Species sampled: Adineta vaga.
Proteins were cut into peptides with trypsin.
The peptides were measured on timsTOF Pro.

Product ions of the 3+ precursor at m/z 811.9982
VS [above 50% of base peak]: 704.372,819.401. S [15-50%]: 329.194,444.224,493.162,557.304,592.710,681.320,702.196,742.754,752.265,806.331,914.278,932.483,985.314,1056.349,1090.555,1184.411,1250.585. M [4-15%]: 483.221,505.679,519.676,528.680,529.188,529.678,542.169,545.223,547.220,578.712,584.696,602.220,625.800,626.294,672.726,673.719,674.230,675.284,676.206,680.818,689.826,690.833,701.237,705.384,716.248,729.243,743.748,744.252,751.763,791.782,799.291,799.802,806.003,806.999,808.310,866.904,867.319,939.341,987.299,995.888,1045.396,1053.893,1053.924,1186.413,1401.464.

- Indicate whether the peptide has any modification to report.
  Yes. What should be reported: carbamidomethylation on C2, carbamidomethylation on C5 and carbamidomethylation on C11.

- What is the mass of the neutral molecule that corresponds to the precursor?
  The value is 2432.973 Da, the product of (m/z − 1.00728) and 3.

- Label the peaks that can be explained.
  329.194 is y3, 444.224 is y4, 483.221 is int(PDAAQ), 493.162 is b8(2+), 519.676 is b9-H2O(2+), 528.680 is b9(2+), 542.169 is b4, 557.304 is y5, 592.710 is b10(2+), 625.800 is y11(2+), 672.726 is b11(2+), 680.818 is y12-H2O(2+), 681.320 is y12-H2O(2+) M+1, 689.826 is y12(2+), 701.237 is b12(2+), 702.196 is b5, 704.372 is y6, 742.754 is b13-H2O(2+), 751.763 is b13(2+), 752.265 is b13(2+) M+1, 799.291 is b14-H2O(2+), 806.003 is parent-H2O(3+), 806.331 is parent-NH3(3+), 819.401 is y7, 866.904 is y16(2+), 914.278 is b7, 932.483 is y8, 939.341 is b16(2+), 985.314 is b8, 995.888 is b17(2+), 1056.349 is b9, 1090.555 is y10, 1184.411 is b10, 1250.585 is y11, 1401.464 is b12

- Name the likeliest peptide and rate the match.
  1. DC(+57.02)HEC(+57.02)PDAAQC(+57.02)GTLDFLDPGR - firm, 99%

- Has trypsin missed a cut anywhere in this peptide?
  Zero missed sites.

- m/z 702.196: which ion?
  m/z 702.196: b5, the first 5 residues (DCHEC), charge 1+.